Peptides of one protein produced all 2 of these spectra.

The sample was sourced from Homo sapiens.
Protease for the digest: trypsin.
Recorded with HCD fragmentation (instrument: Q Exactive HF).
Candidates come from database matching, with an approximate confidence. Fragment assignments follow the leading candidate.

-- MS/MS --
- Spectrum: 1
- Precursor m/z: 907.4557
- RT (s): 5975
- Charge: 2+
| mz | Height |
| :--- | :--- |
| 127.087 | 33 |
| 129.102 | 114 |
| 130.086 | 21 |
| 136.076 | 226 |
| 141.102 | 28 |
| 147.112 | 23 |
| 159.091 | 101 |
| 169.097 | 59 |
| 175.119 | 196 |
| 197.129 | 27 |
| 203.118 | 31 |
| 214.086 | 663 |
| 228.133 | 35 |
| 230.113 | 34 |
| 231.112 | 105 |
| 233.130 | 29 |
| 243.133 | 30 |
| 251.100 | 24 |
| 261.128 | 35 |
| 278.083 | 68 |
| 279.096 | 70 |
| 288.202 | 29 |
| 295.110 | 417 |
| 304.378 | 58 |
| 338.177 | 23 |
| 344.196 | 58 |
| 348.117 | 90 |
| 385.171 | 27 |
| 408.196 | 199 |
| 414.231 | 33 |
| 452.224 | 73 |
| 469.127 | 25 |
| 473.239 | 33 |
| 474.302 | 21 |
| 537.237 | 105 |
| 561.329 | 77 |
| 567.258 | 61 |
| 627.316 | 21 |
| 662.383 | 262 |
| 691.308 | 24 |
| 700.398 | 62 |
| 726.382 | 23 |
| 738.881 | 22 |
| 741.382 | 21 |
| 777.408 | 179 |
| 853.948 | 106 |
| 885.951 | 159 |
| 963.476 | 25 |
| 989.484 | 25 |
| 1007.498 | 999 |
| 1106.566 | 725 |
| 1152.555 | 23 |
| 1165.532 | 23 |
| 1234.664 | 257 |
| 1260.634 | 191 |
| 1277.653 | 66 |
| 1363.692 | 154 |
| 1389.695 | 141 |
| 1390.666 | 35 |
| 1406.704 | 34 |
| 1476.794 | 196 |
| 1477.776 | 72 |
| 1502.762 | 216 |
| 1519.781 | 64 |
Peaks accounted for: 175.119 y1, 231.112 b2-CH4SO, 233.130 int. M[+15.9949]L-CO, 243.133 int. LE, 261.128 int. M[+15.9949]L, 288.202 y2, 295.110 b2, 344.196 b3-CH4SO, 408.196 b3, 414.231 int. LEK[+43.0058], 473.239 b4-CH4SO, 474.302 y4, 537.237 b4, 561.329 y5, 662.383 y6, 691.308 b5-NH3, 777.408 y7, 989.484 y9-H2O, 1007.498 y9, 1106.566 y10, 1260.634 y11-NH3, 1277.653 y11, 1389.695 y12-NH3, 1406.704 y12, 1502.762 y13-NH3, 1519.781 y13
Interpretation: FM[+15.9949]LEK[+43.0058]VTEDTSSVLR [90%]

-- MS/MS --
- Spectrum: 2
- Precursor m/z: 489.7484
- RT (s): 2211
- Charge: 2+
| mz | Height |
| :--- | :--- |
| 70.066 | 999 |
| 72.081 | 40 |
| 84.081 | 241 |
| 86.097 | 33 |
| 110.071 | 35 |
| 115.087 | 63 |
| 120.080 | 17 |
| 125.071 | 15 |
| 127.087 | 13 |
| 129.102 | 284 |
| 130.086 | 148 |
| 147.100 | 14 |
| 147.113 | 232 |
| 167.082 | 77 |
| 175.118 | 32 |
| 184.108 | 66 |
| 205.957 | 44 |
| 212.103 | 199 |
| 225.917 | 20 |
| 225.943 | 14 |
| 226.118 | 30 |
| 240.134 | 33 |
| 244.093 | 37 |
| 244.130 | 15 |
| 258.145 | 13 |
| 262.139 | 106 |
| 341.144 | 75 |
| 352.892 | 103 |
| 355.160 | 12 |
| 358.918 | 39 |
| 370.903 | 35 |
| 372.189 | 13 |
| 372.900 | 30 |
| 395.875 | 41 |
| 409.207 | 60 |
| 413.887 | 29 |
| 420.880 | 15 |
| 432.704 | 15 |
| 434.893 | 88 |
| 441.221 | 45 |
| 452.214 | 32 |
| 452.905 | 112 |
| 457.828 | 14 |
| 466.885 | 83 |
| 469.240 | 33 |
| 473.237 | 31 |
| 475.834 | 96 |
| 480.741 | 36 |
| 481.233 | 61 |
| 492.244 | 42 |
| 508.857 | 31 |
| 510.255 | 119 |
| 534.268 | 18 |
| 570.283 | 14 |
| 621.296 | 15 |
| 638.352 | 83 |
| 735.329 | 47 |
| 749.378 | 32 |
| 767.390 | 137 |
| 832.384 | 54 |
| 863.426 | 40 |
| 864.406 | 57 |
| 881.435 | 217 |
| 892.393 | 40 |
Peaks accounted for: 70.066 P immonium, 84.081 K-NH3 immonium, 120.080 F immonium, 129.102 y1-H2O, 130.086 y1-NH3, 147.113 y1, 184.108 a2, 212.103 b2, 226.118 b4-H2O++, 240.134 int. EK-H2O, 244.093 int. NE, 244.130 y2-H2O, 258.145 int. EK, 262.139 y2, 341.144 b3, 372.189 int. NEK, 409.207 y3, 432.704 y7-NH3++, 441.221 y7++, 452.214 b4-NH3, 469.240 b4, 473.237 int. NEKT, 480.741 prec-H2O++, 481.233 prec-NH3++, 492.244 y4-H2O, 510.255 y4, 570.283 b5, 638.352 y5, 749.378 y6-H2O, 767.390 y6, 832.384 b7, 863.426 y7-H2O, 864.406 y7-NH3, 881.435 y7
Interpretation: PNEKTFDK [99%]

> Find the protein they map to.
Propionyl-CoA carboxylase alpha chain, mitochondrial (PCCA, P05165).

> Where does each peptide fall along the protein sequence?
PNEKTFDK (58-65), FMLEKVTEDTSSVLR (649-663).

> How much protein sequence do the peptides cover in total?
They cover 23 of 728 residues (3%).